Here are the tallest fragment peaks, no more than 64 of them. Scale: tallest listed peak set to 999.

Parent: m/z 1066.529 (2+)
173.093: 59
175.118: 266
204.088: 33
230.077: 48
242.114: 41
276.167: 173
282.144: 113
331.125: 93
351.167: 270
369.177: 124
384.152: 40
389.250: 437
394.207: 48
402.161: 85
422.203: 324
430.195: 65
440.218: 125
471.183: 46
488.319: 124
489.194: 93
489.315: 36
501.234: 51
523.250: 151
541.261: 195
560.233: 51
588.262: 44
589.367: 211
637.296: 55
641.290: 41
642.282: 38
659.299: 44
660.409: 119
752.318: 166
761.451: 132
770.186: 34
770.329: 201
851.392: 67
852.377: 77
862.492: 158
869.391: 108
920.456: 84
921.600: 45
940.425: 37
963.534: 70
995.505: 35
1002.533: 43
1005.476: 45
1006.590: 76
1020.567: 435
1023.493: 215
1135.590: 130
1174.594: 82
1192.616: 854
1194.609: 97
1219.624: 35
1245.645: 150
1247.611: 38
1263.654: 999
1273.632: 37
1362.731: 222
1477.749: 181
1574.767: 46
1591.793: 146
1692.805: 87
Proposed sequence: [-17.0265]-QVASATNDVAGDGTTTATVLTR
Probability: 99%
PTMs: cyclisation to pyroglutamate on the N-terminus | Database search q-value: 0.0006 | Protein: Mitochondrial chaperonin 60 (cpn60C, I2FKQ9) | Protein positions: 103-124 | Species: Chlamydomonas reinhardtii | Precursor neutral mass: 2131.043 Da | Order not fixed by the main ion series: Q1-A3, G13-T14
Matched peaks: 173.093 -> internal AT | 175.118 -> y(1)+ | 230.077 -> internal ND | 276.167 -> y(2)+ | 282.144 -> b(3)+ | 331.125 -> internal TND | 351.167 -> b(4)-H2O+ | 369.177 -> b(4)+ | 389.250 -> y(3)+ | 402.161 -> internal ATND | 422.203 -> b(5)-H2O+ | 430.195 -> internal TNDV | 440.218 -> b(5)+ | 488.319 -> y(4)+ | 523.250 -> b(6)-H2O+ | 541.261 -> b(6)+ | 589.367 -> y(5)+ | 637.296 -> b(7)-H2O+ | 660.409 -> y(6)+ | 752.318 -> b(8)-H2O+ | 761.451 -> y(7)+ | 770.329 -> b(8)+ | 851.392 -> b(9)-H2O+ | 852.377 -> b(9)-NH3+ | 862.492 -> y(8)+ | 869.391 -> b(9)+ | 1020.567 -> y(10)+ | 1135.590 -> y(11)+ | 1174.594 -> y(12)-H2O+ | 1192.616 -> y(12)+ | 1245.645 -> y(13)-H2O+ | 1263.654 -> y(13)+ | 1362.731 -> y(14)+ | 1477.749 -> y(15)+ | 1574.767 -> y(16)-NH3+ | 1591.793 -> y(16)+

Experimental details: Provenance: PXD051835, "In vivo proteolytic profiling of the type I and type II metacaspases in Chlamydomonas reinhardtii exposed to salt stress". The biological material was derived from Chlamydomonas reinhardtii. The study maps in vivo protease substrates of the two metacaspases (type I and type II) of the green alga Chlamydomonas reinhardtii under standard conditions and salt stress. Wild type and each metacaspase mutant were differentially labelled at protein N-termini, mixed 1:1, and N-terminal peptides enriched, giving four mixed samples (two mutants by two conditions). Proteins were digested with trypsin. The spectra come from Q Exactive HF, and fragmentation was by HCD.